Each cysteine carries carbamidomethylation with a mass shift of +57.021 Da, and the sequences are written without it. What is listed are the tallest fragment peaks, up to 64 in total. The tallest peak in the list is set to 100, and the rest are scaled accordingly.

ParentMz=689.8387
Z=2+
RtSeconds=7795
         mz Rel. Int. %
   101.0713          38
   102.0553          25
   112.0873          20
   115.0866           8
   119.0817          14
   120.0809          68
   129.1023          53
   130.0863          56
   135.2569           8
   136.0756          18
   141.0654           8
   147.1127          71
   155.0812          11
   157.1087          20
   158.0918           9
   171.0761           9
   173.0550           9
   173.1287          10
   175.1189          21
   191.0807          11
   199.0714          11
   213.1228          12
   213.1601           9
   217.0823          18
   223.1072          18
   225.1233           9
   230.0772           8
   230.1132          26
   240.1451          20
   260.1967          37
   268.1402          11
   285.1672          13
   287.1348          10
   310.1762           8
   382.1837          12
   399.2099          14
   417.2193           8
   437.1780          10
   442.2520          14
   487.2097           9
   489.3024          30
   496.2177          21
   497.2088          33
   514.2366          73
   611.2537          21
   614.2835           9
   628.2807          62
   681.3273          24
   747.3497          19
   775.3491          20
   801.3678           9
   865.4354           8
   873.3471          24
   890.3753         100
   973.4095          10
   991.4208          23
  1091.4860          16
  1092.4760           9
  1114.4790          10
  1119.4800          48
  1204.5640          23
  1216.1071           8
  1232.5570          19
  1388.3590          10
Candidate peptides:
1) RQNDNFDTQLK: very strong
Modified residues: none
Formula: C57H91N19O21
Calculated mass: 1377.6637 Da
Precursor mass error: -0.6 ppm
Explained intensity: 75%
Precursor neutral mass: 1377.663 Da
Stretches of unproven order: R1-Q2
Interpreted peaks: 147.11 = y(1) | 260.20 = y(2) | 489.30 = y(4) | 865.44 = y(7) | 285.17 = b(2) | 399.21 = b(3) | 514.24 = b(4) | 628.28 = b(5) | 775.35 = b(6) | 890.38 = b(7) | 991.42 = b(8) | 496.22 = b(8)(2+) | 1119.48 = b(9) | 1232.56 = b(10) | 129.10 = y(1)-H2O | 130.09 = y(1)-NH3 | 1204.56 = y(10)-H2O | 268.14 = b(2)-NH3 | 382.18 = b(3)-NH3 | 497.21 = b(4)-NH3 | 611.25 = b(5)-NH3 | 873.35 = b(7)-NH3 | 437.18 = b(7)-NH3(2+) | 973.41 = b(8)-H2O | 487.21 = b(8)-H2O(2+) | 747.35 = a(6) | 1091.49 = a(9) | 681.33 = prec-NH3(2+) | 199.07 = int DT-H2O | 217.08 = int DT | 230.08 = int ND | 230.11 = int TQ | 101.07 = Imm-Q | 112.09 = Imm-R-NH3 | 120.08 = Imm-F

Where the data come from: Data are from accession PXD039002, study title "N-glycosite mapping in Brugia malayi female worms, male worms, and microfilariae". Derived from Brugia malayi. Sample conditions: material: whole worms; time: adult male; treatment: PNGase F deglycosylation in 18O water; extract: total tryptic peptides (no enrichment). Digested with trypsin. The data come from Q Exactive.